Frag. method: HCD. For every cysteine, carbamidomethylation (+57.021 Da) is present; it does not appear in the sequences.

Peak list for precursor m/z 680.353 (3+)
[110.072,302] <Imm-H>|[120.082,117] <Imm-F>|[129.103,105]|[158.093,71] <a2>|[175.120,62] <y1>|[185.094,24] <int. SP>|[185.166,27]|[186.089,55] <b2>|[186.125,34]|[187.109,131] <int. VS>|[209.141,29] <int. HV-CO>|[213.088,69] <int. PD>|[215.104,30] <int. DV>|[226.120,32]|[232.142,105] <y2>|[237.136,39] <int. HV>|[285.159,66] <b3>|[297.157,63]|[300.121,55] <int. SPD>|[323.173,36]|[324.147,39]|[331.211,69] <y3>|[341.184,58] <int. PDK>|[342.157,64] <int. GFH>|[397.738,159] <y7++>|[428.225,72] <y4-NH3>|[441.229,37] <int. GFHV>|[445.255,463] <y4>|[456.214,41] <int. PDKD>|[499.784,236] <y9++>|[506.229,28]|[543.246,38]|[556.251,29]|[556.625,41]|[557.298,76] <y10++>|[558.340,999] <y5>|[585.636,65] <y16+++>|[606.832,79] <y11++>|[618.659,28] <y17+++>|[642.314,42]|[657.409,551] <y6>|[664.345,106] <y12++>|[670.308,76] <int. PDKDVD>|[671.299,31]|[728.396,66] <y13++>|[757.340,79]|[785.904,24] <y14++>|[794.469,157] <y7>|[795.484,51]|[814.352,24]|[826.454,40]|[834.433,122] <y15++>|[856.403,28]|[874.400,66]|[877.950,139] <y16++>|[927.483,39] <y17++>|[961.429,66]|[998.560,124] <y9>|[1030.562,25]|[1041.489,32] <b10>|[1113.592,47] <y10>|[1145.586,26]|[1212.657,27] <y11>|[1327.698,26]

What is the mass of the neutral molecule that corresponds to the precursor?
Taking the proton mass 1.00728 off the m/z and then multiplying by 3 gives 2038.037 Da.

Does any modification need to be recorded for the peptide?
No, nothing to report.

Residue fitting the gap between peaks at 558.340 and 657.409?
The observed gap, 99.069, agrees with the residue mass of valine (V), 99.068.

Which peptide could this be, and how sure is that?
1) NAVSPDKDVDGFHVINVGR - near certain